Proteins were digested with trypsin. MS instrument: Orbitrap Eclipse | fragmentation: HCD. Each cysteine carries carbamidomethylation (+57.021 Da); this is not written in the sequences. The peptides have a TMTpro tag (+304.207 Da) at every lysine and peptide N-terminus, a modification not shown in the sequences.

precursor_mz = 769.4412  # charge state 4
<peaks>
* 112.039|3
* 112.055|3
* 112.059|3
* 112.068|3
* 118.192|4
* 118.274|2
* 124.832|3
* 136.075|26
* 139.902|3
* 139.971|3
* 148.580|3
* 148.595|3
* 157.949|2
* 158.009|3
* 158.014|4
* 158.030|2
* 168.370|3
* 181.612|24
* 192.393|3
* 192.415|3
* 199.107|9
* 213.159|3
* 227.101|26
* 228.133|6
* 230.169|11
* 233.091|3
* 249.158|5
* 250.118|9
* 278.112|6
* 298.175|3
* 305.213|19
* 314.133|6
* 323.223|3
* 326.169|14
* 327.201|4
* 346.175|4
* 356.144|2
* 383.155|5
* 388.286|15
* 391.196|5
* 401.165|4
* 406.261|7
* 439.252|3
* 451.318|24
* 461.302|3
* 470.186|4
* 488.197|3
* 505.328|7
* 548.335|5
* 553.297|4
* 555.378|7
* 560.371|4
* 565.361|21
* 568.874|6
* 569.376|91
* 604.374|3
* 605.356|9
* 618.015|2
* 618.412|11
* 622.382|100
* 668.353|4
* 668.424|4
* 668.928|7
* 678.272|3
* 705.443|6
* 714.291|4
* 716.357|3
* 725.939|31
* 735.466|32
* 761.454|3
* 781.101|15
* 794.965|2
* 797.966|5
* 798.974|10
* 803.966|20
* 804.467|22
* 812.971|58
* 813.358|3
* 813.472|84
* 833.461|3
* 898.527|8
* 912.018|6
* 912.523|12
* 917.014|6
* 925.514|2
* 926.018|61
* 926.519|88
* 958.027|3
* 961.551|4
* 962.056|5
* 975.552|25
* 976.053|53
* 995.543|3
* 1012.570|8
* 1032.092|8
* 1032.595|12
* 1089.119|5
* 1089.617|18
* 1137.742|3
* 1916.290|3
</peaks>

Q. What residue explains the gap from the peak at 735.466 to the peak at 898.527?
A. The residue mass of tyrosine (Y) is 163.063, which matches the gap of 163.061.

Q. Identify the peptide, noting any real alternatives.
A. TVLSKPTDSSPEVINYLGNK
Assignment confidence: near certain, 99%
Next best: none close

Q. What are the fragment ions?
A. immonium Y (136.08), internal-PT (199.11), internal-VL (213.16), internal-PE (227.10), internal-IN (228.13), internal-NY-CO (250.12), internal-NY (278.11), whole tag (305.21), internal-PTD (314.13), internal-PEV (326.17), internal-VIN (327.20), internal-INY (391.20), internal-PTDS (401.17), b1 (406.26), internal-PEVI (439.25), y1 (451.32), internal-PTDSS (488.20), b2 (505.33), y2-NH3 (548.34), internal-PEVIN (553.30), b5-H2O²⁺ (560.37), y2 (565.36), b5²⁺ (569.38), y3-H2O (604.37), y3-NH3 (605.36), b3 (618.41), y3 (622.38), b7²⁺ (668.42), b7²⁺ M+1 (668.93), b4 (705.44), internal-PEVINY (716.36), b8²⁺ (725.94), y4 (735.47), b10-H2O²⁺ (803.97), b10-H2O²⁺ M+1 (804.47), b10²⁺ (812.97), b10²⁺ M+1 (813.47), y5 (898.53), b12-H2O²⁺ (917.01), b12²⁺ (926.02), b12²⁺ M+1 (926.52), b13²⁺ (975.55), b13²⁺ M+1 (976.05), y6-NH3 (995.54), y6 (1012.57), b14²⁺ (1032.09), b14²⁺ M+1 (1032.60), b15²⁺ (1089.12), b5 (1137.74)

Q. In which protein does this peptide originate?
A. Serine/threonine-protein kinase SMG1 (SMG1, Q96Q15), residues 1170 to 1189.

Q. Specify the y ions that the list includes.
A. y1, y2, y3, y4, y5 and y6.

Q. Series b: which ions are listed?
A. b1, b2, b3, b4, b5, b7, b8, b10, b12, b13, b14 and b15.